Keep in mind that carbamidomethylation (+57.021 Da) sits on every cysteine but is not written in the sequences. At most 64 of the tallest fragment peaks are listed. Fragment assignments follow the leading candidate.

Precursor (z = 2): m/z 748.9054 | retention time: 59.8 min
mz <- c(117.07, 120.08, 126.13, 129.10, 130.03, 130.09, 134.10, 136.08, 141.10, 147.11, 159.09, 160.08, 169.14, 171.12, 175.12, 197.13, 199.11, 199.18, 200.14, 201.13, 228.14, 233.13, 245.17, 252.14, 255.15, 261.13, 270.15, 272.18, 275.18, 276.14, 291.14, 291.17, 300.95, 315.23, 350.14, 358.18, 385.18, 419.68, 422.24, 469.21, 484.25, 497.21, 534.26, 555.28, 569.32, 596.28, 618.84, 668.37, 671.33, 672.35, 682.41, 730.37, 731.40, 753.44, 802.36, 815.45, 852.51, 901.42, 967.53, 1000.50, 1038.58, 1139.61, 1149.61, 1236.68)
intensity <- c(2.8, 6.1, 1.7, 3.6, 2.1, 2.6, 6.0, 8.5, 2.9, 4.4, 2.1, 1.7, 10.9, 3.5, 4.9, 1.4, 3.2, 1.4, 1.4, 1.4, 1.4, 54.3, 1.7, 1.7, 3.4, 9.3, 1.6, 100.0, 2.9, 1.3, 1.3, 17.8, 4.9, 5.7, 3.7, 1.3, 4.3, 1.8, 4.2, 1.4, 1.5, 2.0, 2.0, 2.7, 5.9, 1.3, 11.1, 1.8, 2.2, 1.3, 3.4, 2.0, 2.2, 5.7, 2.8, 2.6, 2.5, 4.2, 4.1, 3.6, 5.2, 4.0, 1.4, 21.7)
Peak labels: 147.11 y1 +K, 275.18 y2 +Q, 422.24 y3 +F, 569.32 y4 +F, 682.41 y5 +L, 753.44 y6 +A, 852.51 y7 +V, 967.53 y8 +D, 1038.58 y9 +A, 1139.61 y10 +T, 1236.68 y11 +P, 618.84 y11^2, 261.13 b2 +M(ox)L, 358.18 b3 +P, 129.10 y1-H2O, 130.09 y1-NH3, 197.13 b2-CH4SO, 233.13 a2, 252.14 internal-PTA-H2O, 270.15 internal-PTA, 385.18 internal-PTAD, 484.25 internal-PTADV, 555.28 internal-PTADVA, 120.08 imm. F
Leading candidate: M(ox)LPTADVALFFQK [0.99]
Mods: oxidation on M1
Monoisotopic mass: 1495.7745 Da
Precursor error: +14.5 ppm
Explained intensity: 42%
Cleavages seen: 11 of 12
Neutral mass: 1495.796 Da

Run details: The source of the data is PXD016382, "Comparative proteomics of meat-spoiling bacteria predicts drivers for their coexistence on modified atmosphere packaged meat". Sample conditions: material: bacterial cells; medium: meat simulation medium; time: exponential growth phase. Proteins were digested with trypsin. Instrument = Q Exactive HF-X; fragmentation = HCD.